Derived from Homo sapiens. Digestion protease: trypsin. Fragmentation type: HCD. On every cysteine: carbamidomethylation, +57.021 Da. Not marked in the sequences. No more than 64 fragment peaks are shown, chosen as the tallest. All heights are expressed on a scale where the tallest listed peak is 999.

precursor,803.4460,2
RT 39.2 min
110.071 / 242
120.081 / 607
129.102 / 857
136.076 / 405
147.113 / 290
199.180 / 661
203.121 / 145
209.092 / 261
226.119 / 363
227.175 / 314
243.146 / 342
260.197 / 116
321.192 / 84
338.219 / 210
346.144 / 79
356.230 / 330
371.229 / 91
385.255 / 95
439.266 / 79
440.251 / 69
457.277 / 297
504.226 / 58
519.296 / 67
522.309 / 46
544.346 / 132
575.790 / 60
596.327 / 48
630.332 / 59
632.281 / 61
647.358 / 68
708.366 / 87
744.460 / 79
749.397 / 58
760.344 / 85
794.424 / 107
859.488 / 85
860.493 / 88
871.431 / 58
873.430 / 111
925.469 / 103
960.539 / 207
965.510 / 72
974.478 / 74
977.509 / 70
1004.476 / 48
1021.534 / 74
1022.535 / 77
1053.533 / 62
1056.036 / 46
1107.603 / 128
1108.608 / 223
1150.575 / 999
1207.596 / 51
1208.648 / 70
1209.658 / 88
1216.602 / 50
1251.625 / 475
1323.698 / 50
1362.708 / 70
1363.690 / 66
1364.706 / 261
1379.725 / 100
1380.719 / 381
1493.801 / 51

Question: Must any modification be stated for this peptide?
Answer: Modifications to report: none.

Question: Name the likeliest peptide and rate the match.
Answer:
1. ILGNTFTDTVGNILK 99%

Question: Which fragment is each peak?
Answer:
mz,ion
129.102,y1-H2O
199.180,a2
120.081,imm. F
227.175,b2
147.113,y1
960.539,y9
544.346,y5
1107.603,y10
260.197,y2
1379.725,y13
1209.658,y11 M+1
860.493,y8 M+1
859.488,y8
744.460,y7
1208.648,y11

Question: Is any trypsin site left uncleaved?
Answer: No, none.

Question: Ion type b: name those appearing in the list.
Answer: b2.

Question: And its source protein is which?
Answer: HEAT repeat-containing protein 5A (HEATR5A, Q86XA9), residues 129 to 143.

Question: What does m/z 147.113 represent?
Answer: m/z 147.113 is labelled y1, which refers to the last residue (K), charge 1+.